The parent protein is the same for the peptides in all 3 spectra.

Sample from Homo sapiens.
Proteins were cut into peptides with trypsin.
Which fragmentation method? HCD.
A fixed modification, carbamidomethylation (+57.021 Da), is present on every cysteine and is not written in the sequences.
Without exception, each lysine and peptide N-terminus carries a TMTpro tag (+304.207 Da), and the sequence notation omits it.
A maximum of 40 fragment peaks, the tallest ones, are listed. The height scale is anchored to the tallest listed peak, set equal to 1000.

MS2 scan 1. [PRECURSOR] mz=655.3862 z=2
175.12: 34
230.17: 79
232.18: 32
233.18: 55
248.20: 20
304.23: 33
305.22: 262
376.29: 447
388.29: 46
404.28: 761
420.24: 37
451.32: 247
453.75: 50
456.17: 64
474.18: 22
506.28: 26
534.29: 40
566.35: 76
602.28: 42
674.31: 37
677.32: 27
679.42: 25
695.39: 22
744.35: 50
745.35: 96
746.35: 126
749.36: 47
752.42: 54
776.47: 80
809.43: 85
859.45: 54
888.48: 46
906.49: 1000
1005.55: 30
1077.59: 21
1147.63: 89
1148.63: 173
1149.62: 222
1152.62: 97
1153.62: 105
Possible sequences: {"VPGGEDK": "high, 99%"}
Peak annotations: 305.22 whole tag, 376.29 a(1), 404.28 b(1), 451.32 y(1), 453.75 y(6)++, 456.17 PGGED internal, 566.35 y(2), 695.39 y(3), 752.42 y(4), 809.43 y(5), 859.45 b(6), 888.48 y(6)-H2O, 906.49 y(6)

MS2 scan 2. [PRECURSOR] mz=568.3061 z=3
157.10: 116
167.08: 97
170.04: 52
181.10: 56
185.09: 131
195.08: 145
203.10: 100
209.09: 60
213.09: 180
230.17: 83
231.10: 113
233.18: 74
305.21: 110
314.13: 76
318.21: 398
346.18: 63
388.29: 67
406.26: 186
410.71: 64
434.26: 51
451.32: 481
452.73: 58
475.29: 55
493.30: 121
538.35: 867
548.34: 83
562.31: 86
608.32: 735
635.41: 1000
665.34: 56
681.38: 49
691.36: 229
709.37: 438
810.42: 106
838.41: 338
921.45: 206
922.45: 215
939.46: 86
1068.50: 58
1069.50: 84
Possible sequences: {"TSDTETEPSK": "high, 99%"}
Peak annotations: 157.10 PS-CO internal, 167.08 PS-H2O internal, 185.09 PS internal, 203.10 TE-CO internal, 213.09 TE-H2O internal, 231.10 TE internal, 305.21 whole tag, 314.13 EPS internal, 318.21 y(3)++, 406.26 b(1), 451.32 y(1), 475.29 b(2)-H2O, 493.30 b(2), 538.35 y(2), 608.32 b(3), 635.41 y(3), 681.38 a(4), 691.36 b(4)-H2O, 709.37 b(4), 810.42 a(5), 838.41 b(5), 921.45 b(6)-H2O, 922.45 b(6)-H2O iso1, 939.46 b(6), 1068.50 b(7)

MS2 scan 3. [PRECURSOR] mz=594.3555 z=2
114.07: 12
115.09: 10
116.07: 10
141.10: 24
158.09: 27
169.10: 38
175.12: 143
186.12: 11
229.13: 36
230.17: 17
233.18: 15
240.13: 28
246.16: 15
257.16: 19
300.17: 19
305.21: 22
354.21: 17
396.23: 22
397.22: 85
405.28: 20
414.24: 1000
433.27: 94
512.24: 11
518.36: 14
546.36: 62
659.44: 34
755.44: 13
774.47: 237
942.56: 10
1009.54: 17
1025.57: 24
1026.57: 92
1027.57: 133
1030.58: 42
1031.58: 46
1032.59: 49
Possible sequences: {"QILDPAAR": "high, 99%"}
Peak annotations: 141.10 PA-CO internal, 158.09 y(1)-NH3, 169.10 PA internal, 175.12 y(1), 229.13 y(2)-NH3, 240.13 PAA internal, 246.16 y(2), 300.17 y(3)-NH3, 305.21 whole tag, 396.23 y(4)-H2O, 397.22 y(4)-NH3, 405.28 a(1), 414.24 y(4), 433.27 b(1), 512.24 y(5)-NH3, 518.36 a(2), 546.36 b(2), 659.44 b(3), 755.44 y(7), 774.47 b(4), 942.56 b(6)

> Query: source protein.
Proliferation marker protein Ki-67 (MKI67, P46013).